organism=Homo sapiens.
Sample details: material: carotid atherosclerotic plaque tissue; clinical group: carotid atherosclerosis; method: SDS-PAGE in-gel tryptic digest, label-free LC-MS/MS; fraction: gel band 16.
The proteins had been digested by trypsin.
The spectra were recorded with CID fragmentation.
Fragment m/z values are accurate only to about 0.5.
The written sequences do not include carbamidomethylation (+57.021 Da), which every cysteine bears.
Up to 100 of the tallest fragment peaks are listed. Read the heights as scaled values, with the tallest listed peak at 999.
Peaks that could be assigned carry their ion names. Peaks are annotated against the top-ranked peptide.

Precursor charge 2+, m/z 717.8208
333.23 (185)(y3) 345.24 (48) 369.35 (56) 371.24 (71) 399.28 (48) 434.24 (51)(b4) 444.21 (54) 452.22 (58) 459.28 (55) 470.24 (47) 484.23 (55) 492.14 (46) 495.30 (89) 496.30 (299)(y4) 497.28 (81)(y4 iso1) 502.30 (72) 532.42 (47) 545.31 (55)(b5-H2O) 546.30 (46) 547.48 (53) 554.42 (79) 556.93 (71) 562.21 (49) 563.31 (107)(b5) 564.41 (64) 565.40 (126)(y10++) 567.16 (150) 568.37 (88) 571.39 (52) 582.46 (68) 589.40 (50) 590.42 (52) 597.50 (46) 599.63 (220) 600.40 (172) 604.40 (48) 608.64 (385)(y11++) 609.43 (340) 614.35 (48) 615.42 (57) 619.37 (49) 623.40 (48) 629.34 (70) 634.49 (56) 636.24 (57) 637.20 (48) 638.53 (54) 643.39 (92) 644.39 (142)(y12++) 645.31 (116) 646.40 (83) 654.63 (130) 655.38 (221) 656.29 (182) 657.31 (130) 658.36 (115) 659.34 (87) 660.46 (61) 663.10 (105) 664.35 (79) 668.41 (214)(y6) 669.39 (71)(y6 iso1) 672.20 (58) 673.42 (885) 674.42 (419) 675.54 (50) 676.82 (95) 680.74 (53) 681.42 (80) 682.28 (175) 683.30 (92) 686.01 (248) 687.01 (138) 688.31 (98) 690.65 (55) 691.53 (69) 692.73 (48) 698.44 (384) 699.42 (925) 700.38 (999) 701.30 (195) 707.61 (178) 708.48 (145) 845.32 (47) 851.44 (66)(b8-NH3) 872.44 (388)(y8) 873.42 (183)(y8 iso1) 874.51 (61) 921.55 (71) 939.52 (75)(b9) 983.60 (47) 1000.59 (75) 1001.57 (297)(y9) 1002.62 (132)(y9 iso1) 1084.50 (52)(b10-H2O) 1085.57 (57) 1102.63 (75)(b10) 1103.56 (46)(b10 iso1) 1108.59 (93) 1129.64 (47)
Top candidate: FASQQ(+0.98)GM(+15.99)TAYGTR (90%); FASQ(+0.98)QGM(+15.99)TAYGTR (5%)
Positional isomers that this scan does not fully resolve.
Modified residues: deamidation on Q5 and oxidation on M7 | Calculated monoisotopic mass: 1433.6245 Da | Precursor mass error: +1.8 ppm | Bonds covered: 8 of 12 | Source protein: Calponin-1 (CNN1, P51911) | Location: 173-185 | Organism: Homo sapiens